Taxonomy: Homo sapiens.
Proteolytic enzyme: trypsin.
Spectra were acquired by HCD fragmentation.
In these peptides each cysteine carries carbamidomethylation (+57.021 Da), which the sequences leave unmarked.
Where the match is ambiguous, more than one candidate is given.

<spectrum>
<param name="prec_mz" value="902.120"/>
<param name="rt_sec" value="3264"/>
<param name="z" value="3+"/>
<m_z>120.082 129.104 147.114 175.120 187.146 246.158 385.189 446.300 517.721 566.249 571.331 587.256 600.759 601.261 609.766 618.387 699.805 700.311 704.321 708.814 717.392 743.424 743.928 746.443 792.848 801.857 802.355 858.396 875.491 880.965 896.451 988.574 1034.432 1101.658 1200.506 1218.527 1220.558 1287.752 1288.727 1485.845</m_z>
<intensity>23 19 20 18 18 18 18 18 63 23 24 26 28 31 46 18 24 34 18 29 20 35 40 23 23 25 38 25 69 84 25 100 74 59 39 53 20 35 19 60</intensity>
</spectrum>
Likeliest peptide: TQEHAHSENPSPTWILEQTASLVK via the M+1 peak [0.90]
Molecular formula: C118H183N33O40 | Calculated mass: 2702.3300 Da | Matched intensity: 79% | From protein: Protein YAE1 homolog (YAE1, Q9NRH1) | Residues: 188-211 | Organism: Homo sapiens | Order not shown by the fragments: T1-H6, S7-N9, P12-T13, T19-A20, S21-V23
Assignments: 988.574 y9, 1034.432 b9, 875.491 y8, 517.721 b9 2+, 1485.845 y13, 1101.658 y10, 1218.527 b11, 609.766 b11 2+, 743.928 y13 2+ iso1, 1200.506 b11-H2O, 802.355 b14 2+ iso1, 743.424 y13 2+, 1287.752 y11, 700.311 b13-H2O 2+ iso1, 601.261 b11-H2O 2+ iso1, 708.814 b13 2+, 600.759 b11-H2O 2+, 858.396 b15 2+, 801.857 b14 2+, 699.805 b13-H2O 2+, 792.848 b14-H2O 2+, 566.249 b10 2+, 746.443 y7, 147.114 y1, 129.104 y1-H2O, 704.321 b6, 385.189 int. PTW, 446.300 y4, 618.387 y6